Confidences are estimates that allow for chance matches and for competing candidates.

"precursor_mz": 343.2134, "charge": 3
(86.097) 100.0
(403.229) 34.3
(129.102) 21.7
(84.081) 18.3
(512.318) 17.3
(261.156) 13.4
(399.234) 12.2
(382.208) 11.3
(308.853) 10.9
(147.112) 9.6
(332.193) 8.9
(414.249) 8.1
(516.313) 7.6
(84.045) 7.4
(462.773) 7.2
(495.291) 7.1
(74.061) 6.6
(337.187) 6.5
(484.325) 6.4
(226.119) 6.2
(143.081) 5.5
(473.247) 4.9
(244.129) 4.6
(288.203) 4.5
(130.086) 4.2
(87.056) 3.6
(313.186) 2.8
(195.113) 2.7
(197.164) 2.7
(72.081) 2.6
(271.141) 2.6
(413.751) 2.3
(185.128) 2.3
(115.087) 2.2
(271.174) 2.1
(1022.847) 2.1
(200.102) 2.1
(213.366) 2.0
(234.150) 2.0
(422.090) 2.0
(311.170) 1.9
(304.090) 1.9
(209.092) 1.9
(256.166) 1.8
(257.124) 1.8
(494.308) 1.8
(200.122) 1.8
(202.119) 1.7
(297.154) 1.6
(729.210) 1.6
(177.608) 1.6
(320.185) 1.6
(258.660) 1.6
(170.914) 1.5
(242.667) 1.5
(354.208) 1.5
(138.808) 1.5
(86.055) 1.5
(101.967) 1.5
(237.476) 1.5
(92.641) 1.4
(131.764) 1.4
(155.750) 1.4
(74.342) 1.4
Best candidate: KAAQIIAANK - confident
Modified residues: none | Chemical formula: C45H82N14O13 | Theoretical neutral mass: 1026.6186 Da | Precursor error: -0.2 ppm | Intensity explained: 77% | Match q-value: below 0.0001 | Measured neutral mass: 1026.618 Da | Order not fixed by the main ion series: K1-A3
Fragment assignments: y1 2+ 74.061; Imm-Q-NH3 84.045; Imm-K-NH3 84.081; Imm-L/I 86.097; Imm-N 87.056; AA-CO internal 115.087; y1-H2O 129.102; y1-NH3 130.086; AA internal 143.081; y1 147.112; IA internal 185.128; AQ internal 200.102; b4 2+ 200.122; y4 2+ 202.119; y2-NH3 244.129; IAA internal 256.166; AAN internal 257.124; y5 2+ 258.660; y2 261.156; AAQ internal 271.141; b3 271.174; AQI internal 313.186; y3 332.193; b4-NH3 382.208; b4 399.234; y4 403.229; a5 484.325; b5-H2O 494.308; b5-NH3 495.291; b5 512.318; y5 516.313

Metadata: Sampled organism(s): Maribacter sp. MAR_2009_72. Recorded for this sample: strain: MAR_2009_72 (DSM 29384); material: cells; medium: HaHa_100V with 0.3 g/L casamino acids; treatment: galactose; dose: 2 g/L; time: harvest at OD600 0.25. Digestion of the proteins employed trypsin. Which instrument and fragmentation? Q Exactive HF and HCD.